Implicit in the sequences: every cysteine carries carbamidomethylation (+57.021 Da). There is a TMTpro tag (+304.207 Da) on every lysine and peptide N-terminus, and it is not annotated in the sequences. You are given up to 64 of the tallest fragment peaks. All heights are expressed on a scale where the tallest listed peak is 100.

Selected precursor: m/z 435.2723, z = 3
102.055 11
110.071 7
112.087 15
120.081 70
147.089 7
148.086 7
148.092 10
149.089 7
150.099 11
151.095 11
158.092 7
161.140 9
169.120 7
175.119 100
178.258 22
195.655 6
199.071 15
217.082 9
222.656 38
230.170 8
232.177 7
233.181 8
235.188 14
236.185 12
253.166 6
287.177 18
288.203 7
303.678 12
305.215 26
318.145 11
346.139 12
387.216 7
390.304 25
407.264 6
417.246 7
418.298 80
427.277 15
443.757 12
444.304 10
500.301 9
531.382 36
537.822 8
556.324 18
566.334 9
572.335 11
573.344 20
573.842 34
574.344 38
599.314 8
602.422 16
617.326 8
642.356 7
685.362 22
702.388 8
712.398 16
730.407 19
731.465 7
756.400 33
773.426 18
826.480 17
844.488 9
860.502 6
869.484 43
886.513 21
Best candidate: LLAEERLR (confidence 0.60); LLEAERLR (confidence 0.15)
Fragment annotation under the best match: E immonium (102.055), R-NH3 immonium (112.087), y1-NH3 (158.092), y1 (175.119), y3++ (222.656), y4++ (287.177), y2 (288.203), cleaved tag (305.215), y6++ (387.216), a1 (390.304), b1 (418.298), y3-NH3 (427.277), y7++ (443.757), y3 (444.304), b2 (531.382), y4-NH3 (556.324), y4 (573.344), b3 (602.422), y5-NH3 (685.362), y5 (702.388), b4 (731.465), y6-NH3 (756.400), y6 (773.426), b5 (860.502), y7-NH3 (869.484), y7 (886.513)

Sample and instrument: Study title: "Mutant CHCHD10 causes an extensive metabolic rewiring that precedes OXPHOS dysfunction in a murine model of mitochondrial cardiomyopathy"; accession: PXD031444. The analysed material came from Mus musculus. Conditions of this sample: material: heart. The proteins underwent trypsin digestion. MS/MS on Orbitrap Fusion Lumos, fragmentation by HCD.